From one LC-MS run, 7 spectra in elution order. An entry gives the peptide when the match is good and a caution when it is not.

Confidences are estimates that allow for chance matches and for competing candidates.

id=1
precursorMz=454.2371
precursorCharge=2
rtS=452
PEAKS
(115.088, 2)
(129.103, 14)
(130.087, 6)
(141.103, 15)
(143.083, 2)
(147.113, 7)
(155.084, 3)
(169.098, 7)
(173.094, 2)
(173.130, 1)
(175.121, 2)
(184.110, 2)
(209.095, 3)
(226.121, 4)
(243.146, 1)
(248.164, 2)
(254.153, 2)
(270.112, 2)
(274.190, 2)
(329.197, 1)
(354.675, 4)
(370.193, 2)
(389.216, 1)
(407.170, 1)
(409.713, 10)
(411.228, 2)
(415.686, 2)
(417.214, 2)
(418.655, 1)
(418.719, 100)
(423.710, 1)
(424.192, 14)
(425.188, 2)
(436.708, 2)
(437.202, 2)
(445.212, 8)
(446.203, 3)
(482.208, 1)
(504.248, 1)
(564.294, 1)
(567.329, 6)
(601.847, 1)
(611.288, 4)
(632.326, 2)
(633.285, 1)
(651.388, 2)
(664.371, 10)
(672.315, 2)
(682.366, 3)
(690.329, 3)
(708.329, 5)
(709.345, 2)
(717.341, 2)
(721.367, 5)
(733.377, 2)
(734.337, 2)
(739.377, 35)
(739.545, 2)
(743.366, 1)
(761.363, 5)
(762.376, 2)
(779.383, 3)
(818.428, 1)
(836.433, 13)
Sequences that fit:
1. APGDRYTK - 0.99
Mass error: +4.1 ppm; Matched intensity: 69%
Ion assignments:
- 418.72: y7++
- 739.38: y6
- 141.10: a2
- 129.10: y1-H2O
- 836.43: y7
- 409.71: y7-H2O++
- 147.11: y1
- 169.10: b2
- 130.09: y1-NH3
- 567.33: y4
- 761.36: b7
- 721.37: y6-H2O
- 226.12: b3
- 690.33: int(PGDRYT)
- 682.37: y5
- 155.08: int(PG)
- 248.16: y2
- 270.11: int(PGD)
- 411.23: y3
- 370.19: y6++
- 818.43: y7-H2O

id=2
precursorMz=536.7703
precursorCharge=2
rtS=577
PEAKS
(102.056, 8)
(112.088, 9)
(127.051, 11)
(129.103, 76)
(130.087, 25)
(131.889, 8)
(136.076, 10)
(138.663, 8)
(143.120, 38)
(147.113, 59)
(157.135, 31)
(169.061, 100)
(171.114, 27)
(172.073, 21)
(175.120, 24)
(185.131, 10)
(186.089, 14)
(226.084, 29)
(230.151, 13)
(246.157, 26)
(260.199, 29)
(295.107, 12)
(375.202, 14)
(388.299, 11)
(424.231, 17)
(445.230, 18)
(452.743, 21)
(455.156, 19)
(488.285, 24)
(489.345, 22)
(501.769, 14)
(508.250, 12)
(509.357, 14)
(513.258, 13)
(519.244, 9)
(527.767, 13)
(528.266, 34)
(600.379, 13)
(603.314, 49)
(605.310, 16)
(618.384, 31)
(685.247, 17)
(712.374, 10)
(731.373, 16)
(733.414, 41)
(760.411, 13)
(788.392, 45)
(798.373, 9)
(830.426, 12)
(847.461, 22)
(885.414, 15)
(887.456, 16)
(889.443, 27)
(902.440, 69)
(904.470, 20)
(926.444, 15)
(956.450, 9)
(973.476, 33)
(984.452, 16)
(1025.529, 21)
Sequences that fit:
1. AN(-nh3)GNDETKIK - 0.75
Ion assignments:
- 169.06: b2
- 129.10: y1-H2O
- 147.11: y1
- 733.41: y6
- 528.27: parent-NH3++
- 618.38: y5
- 226.08: b3
- 260.20: y2
- 130.09: y1-NH3
- 489.35: y4
- 847.46: y7
- 452.74: y8++
- 904.47: y8
- 455.16: b5
- 685.25: b7
- 424.23: y7++
- 984.45: y9-NH3
- 887.46: y8-NH3
- 926.44: b9
- 600.38: y5-H2O
- 527.77: parent-H2O++
- 830.43: y7-NH3
- 388.30: y3
- 102.06: imm. E

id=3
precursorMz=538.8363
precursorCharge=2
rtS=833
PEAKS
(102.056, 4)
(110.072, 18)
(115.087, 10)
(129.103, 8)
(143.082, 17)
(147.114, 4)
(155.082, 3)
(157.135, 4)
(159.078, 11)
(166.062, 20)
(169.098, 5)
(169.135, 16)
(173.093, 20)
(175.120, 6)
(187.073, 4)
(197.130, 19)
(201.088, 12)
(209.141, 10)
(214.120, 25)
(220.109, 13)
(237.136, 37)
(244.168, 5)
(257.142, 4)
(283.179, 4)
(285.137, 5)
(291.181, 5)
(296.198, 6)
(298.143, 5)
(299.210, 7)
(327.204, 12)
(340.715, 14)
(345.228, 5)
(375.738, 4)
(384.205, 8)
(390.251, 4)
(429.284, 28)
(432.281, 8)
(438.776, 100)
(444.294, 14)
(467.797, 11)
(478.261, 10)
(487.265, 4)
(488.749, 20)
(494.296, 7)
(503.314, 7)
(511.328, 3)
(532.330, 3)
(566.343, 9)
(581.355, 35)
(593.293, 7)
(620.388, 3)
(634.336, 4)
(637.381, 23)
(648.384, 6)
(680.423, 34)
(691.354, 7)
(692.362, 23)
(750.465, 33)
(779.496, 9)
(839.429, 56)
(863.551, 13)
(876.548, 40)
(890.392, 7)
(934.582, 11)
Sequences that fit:
1. AAALLAHPGKK - 0.99
Mass error: +7.3 ppm; Matched intensity: 30%
Ion assignments:
- 750.47: y7
- 429.28: y4
- 214.12: b3
- 637.38: y6
- 110.07: imm. H
- 143.08: b2
- 863.55: y8
- 327.20: b4
- 467.80: y9++
- 934.58: y9
- 115.09: a2
- 566.34: y5
- 129.10: y1-H2O
- 432.28: y8++
- 299.21: a4
- 503.31: y10++
- 648.38: b7
- 147.11: y1
- 375.74: y7++
- 283.18: int(PGK)
- 511.33: b6
- 620.39: a7

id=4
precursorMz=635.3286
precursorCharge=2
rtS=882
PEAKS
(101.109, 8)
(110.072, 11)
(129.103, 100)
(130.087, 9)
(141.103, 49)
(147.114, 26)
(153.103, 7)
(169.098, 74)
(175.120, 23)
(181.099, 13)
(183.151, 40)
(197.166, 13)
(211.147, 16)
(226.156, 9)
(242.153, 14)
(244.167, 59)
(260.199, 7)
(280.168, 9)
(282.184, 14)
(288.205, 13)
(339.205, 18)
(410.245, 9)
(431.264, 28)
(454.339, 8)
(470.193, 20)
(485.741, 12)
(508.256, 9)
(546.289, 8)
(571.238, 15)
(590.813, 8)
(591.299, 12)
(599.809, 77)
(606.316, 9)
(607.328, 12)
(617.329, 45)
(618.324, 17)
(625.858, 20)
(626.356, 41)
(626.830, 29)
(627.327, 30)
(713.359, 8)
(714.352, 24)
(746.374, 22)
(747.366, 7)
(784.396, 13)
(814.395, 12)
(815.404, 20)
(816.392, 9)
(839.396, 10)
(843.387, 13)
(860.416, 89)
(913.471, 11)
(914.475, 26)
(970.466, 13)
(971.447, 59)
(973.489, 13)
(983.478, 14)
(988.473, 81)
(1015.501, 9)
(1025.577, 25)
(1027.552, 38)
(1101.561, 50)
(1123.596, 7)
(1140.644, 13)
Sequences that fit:
1. APIQNEADNGLK - 0.99
Mass error: +5.2 ppm; Matched intensity: 60%
Ion assignments:
- 129.10: y1-H2O
- 860.42: y8
- 988.47: y9
- 599.81: y11++
- 169.10: b2
- 971.45: y9-NH3
- 1101.56: y10
- 141.10: a2
- 617.33: y6
- 183.15: int(PI-CO)
- 431.26: y4
- 147.11: y1
- 746.37: y7
- 339.21: int(PIQ)
- 211.15: int(PI)
- 282.18: b3
- 242.15: int(IQ)
- 970.47: y9-H2O
- 843.39: y8-NH3
- 591.30: y11-NH3++
- 485.74: y9-H2O++
- 839.40: b8
- 130.09: y1-NH3
- 410.25: b4
- 101.11: imm. K
- 546.29: y5
- 590.81: y11-H2O++
- 260.20: y2

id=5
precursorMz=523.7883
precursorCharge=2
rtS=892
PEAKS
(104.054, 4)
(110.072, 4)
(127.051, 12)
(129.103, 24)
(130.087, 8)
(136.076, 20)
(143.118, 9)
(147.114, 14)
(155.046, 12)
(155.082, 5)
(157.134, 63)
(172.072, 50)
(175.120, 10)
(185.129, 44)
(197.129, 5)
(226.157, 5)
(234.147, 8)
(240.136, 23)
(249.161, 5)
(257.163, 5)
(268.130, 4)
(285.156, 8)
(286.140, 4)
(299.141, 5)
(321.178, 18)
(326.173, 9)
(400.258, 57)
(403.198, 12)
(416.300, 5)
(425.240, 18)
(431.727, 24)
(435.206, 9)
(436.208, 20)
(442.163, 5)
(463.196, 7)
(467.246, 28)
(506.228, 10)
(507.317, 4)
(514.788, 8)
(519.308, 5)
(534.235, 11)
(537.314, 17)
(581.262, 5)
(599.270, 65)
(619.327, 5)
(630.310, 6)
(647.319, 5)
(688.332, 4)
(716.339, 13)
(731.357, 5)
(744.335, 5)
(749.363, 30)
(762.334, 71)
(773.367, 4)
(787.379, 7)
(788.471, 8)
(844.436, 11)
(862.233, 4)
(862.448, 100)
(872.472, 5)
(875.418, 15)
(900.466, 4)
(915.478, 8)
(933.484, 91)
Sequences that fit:
1. IALD(-h2o)DHPGVK - 0.45
2. IALDD(-h2o)HPGVK - 0.45
Localization is not certain.
Ion assignments, assuming the first:
- 862.45: y8
- 933.48: y9
- 157.13: a2
- 400.26: y4
- 185.13: b2
- 749.36: y7
- 467.25: y9++
- 431.73: y8++
- 129.10: y1-H2O
- 537.31: y5
- 147.11: y1
- 844.44: y8-H2O
- 915.48: y9-H2O
- 514.79: parent-H2O++
- 130.09: y1-NH3
- 463.20: int(LD(-h2o)DH)
- 619.33: a6
- 647.32: b6
- 155.08: int(PG)
- 872.47: a9
- 731.36: y7-H2O
- 110.07: imm. H
- 900.47: b9

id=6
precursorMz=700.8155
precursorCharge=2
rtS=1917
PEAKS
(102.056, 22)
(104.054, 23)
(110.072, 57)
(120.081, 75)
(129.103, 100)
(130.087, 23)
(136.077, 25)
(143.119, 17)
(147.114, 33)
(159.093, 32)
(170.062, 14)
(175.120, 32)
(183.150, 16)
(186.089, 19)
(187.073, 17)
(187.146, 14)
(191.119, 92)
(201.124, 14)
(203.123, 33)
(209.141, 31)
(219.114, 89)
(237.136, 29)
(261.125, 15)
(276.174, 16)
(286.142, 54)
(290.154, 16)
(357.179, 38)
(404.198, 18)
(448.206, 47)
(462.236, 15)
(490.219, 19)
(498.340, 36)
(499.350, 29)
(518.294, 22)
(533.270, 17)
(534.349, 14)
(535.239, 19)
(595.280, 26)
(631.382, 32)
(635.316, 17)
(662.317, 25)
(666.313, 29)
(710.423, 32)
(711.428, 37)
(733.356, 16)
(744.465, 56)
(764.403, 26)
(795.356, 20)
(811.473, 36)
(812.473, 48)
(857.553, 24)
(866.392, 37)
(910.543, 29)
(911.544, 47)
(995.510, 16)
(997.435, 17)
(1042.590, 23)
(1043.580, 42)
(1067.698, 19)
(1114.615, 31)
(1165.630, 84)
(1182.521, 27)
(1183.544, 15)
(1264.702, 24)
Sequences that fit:
1. AFANMAEAFKDAD - 0.99
Mass error: +6.2 ppm; Matched intensity: 30%
Ion assignments:
- 191.12: a2
- 219.11: b2
- 120.08: imm. F
- 448.21: y4
- 866.39: y8
- 666.31: y6
- 1182.52: y11
- 595.28: y5
- 104.05: imm. M
- 102.06: imm. E
- 795.36: y7
- 490.22: y9-H2O++
- 535.24: b5
- 404.20: b4
- 187.07: y2-H2O
- 997.44: y9
- 290.15: b3
- 462.24: int(AFKD)

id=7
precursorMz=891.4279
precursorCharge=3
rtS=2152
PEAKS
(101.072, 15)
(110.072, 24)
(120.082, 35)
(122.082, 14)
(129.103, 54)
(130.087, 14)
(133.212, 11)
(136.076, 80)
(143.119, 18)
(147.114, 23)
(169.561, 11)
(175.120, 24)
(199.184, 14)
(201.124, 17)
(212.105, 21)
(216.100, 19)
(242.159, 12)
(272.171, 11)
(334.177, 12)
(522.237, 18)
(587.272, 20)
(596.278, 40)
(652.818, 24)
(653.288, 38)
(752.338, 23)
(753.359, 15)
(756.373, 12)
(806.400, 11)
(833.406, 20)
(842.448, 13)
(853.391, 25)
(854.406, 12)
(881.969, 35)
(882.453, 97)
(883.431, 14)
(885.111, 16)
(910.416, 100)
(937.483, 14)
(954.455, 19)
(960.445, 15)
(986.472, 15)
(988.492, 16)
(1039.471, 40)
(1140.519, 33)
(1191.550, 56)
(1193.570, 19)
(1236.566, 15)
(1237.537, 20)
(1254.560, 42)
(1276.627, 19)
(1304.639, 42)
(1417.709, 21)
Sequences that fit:
1. LGYFSQHQTEILNTEGTVMSEMR isolated at M+1 - 0.99
Matched intensity: 58%
Ion assignments:
- 910.42: y8
- 136.08: imm. Y
- 1191.55: b10
- 1304.64: b11
- 1254.56: y11
- 596.28: b10++
- 1039.47: y9
- 120.08: imm. F
- 1140.52: y10
- 853.39: y7
- 175.12: y1
- 110.07: imm. H
- 652.82: b11++
- 752.34: y6
- 1417.71: b12
- 833.41: b7
- 1237.54: y11-NH3
- 587.27: b10-H2O++
- 216.10: int(SQ)
- 143.12: a2
- 522.24: y4
- 201.12: int(TV)
- 960.45: b17++
- 101.07: imm. Q
- 334.18: b3

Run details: Sample details: material: cells; genotype: wild type; treatment: electron donor: methanol; dose: 20 mM; medium: sulfate basal medium with cobalt and vitamin B12; time: mid-exponential phase. The proteins underwent trypsin digestion. Note that the data were acquired on Orbitrap Exploris 480 with HCD fragmentation.